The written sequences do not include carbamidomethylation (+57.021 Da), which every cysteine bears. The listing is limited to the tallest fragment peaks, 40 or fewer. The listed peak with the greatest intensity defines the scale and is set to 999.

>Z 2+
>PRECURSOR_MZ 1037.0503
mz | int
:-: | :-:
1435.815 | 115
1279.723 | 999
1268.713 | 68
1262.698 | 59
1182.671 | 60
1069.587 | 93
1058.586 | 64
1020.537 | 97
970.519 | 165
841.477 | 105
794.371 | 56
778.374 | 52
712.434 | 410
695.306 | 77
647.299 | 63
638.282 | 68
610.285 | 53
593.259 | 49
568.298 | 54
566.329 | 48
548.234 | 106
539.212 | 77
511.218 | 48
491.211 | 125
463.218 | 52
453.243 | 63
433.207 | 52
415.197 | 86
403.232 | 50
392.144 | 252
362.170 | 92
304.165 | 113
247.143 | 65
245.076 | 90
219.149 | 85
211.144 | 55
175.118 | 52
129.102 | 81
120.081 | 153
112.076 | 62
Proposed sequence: VFDEFK[Formyl]PLVEEPQNLIK
Chance of being right: 90%
Alternatives: none
Chemical formula: C97H149N21O29; Theoretical neutral mass: 2072.0830 Da; Error: +1.5 ppm; Share of listed intensity explained: 85%; Cleavages seen: 10 of 16; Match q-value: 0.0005; Precursor neutral mass: 2072.086 Da; Order not fixed by the main ion series: V1-F2, P12-K17
Interpreted peaks: y(6) at 712.43 | y(7) at 841.48 | y(8) at 970.52 | y(9) at 1069.59 | y(10) at 1182.67 | y(11) at 1279.72 | y(12) at 1435.82 | b(2) at 247.14 | b(3) at 362.17 | b(4) at 491.21 | b(5) at 638.28 | b(6) at 794.37 | y(1)-H2O at 129.10 | y(11)-NH3 at 1262.70 | a(2) at 219.15 | a(4) at 463.22 | a(5) at 610.29 | internal-PL at 211.14 | internal-DE at 245.08 | internal-FK[Formyl] at 304.17 | internal-FDE at 392.14 | internal-EFK[Formyl]-H2O at 415.20 | internal-EFK[Formyl] at 433.21 | internal-PQNL at 453.24 | internal-FDEF at 539.21 | internal-DEFK[Formyl] at 548.23 | internal-PQNLI at 566.33 | internal-PLVEE at 568.30 | imm. F at 120.08

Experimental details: The biological material was derived from Homo sapiens. Experimental condition: material: laser-microdissected glomeruli from FFPE kidney allograft biopsy. Proteins were subjected to digestion with trypsin. Mass spectrometer used: Orbitrap Fusion Lumos.